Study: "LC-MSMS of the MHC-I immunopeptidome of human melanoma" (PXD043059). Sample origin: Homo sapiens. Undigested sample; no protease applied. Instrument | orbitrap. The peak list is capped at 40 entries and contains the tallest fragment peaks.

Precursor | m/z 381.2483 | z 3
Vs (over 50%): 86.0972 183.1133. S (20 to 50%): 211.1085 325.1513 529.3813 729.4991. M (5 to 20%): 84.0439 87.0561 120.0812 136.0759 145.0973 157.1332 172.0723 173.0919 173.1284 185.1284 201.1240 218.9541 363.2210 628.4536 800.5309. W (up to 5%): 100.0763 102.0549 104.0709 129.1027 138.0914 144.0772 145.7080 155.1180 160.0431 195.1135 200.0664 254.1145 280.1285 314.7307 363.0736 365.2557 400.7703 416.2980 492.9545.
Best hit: EVIATVIRKL
Estimated confidence: 99%
Modified residues: none
Matched intensity: 59%
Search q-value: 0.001
From protein: Proteasome activator complex subunit 4 (PSME4, Q14997)
Neutral mass: 1140.723 Da
Peak identities: 84.0439 Imm-E-H2O | 86.0972 Imm-L/I | 102.0549 a1 | 145.0973 internal AT-CO | 157.1332 internal IA-CO | 173.0919 internal AT | 185.1284 internal IA | 201.1240 a2 | 211.1085 b2-H2O | 314.7307 y5^2+ | 365.2557 y6^2+ | 400.7703 y7^2+ | 416.2980 y3 | 529.3813 y4 | 628.4536 y5 | 729.4991 y6 | 800.5309 y7